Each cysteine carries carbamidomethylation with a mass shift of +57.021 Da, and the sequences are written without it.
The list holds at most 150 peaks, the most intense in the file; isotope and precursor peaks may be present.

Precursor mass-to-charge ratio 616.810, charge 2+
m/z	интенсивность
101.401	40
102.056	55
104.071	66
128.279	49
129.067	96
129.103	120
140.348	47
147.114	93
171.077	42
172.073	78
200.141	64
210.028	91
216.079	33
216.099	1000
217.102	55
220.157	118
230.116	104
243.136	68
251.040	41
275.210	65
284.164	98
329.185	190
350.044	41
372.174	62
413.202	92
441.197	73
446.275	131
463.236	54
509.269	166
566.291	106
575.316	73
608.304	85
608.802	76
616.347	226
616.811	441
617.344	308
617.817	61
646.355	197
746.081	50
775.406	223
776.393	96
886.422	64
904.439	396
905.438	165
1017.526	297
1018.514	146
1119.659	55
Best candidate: TNLEEAEGNKK [almost certain]
Mods: none; Matched intensity: 67%; Bonds covered: 9 of 10; Species: Marchantia polymorpha; Neutral mass: 1231.605 Da; Order taken from the database: G8-N9
Assigned peaks:
  102.056 E immonium
  129.103 y1-H2O
  147.114 y1
  172.073 internal-GN
  216.099 b2
  217.102 b2 M+1
  243.136 internal-LE
  275.210 y2
  329.185 b3
  441.197 b4-NH3
  446.275 y4
  509.269 y9++
  566.291 y10++
  575.316 y5
  608.304 p-NH3++
  608.802 p-NH3++ M+1
  616.811 p++
  646.355 y6
  775.406 y7
  886.422 y8-H2O
  904.439 y8
  905.438 y8 M+1
  1017.526 y9

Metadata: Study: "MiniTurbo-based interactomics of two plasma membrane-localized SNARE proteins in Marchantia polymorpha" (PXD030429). Sample from Marchantia polymorpha. Proteolysis was carried out with trypsin. The spectra come from Q Exactive, and fragmentation was by HCD.